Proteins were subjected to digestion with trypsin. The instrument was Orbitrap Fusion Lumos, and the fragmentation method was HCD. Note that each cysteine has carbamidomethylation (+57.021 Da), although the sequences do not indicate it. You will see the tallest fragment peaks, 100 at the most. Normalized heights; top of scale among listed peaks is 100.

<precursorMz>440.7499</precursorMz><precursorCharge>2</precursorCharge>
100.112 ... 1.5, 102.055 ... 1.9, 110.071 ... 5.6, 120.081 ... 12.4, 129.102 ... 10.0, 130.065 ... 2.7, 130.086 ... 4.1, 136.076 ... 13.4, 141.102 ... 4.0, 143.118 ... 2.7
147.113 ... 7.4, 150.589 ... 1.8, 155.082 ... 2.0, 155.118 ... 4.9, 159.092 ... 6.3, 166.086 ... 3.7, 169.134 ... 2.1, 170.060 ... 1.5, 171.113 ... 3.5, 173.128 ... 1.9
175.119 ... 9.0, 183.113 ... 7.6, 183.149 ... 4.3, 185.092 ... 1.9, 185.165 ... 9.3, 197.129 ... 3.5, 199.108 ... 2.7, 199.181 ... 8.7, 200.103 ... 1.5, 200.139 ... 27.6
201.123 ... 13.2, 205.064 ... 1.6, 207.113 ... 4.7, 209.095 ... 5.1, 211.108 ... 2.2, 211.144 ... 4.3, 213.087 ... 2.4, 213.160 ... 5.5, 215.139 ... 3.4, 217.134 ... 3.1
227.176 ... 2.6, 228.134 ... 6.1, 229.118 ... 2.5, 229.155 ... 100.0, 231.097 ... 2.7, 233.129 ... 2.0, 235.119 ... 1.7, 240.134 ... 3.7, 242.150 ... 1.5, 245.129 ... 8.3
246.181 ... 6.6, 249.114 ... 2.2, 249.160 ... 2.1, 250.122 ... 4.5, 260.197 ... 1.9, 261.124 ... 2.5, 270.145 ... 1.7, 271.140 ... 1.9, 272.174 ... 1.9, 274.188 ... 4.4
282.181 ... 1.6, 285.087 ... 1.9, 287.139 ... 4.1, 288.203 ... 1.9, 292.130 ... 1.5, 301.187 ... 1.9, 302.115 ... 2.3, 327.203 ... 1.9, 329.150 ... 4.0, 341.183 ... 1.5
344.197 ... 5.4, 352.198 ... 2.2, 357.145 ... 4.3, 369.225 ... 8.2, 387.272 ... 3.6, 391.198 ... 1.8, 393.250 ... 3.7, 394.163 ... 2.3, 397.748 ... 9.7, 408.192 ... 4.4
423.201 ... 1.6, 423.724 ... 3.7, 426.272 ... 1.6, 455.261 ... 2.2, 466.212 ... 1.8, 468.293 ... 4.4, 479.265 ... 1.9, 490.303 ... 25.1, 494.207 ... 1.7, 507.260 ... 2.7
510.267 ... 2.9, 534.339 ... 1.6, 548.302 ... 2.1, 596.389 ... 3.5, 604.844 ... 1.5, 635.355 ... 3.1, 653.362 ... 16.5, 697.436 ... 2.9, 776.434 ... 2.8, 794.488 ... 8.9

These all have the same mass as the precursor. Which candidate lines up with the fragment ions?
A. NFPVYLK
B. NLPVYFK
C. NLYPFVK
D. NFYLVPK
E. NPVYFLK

Candidate C. Matched b and y ions: 2 for A, 3 for B, 7 for C, 1 for D and 2 for E.

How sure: 0.95
Explained peaks:
- y2-NH3, 229.155
- a2, 200.139
- y4, 490.303
- y5, 653.362
- immonium Y, 136.076
- immonium F, 120.081
- y1-H2O, 129.102
- internal PF, 245.129
- y1, 147.113
- y2, 246.181
- b2, 228.134
- internal PFV, 344.197
- internal YPF, 408.192
- y1-NH3, 130.086
- y3, 393.250
- internal PF-CO, 217.134
- internal YPFV, 507.260
- internal YP, 261.124
- b2-NH3, 211.108
- internal YP-CO, 233.129
- b3, 391.198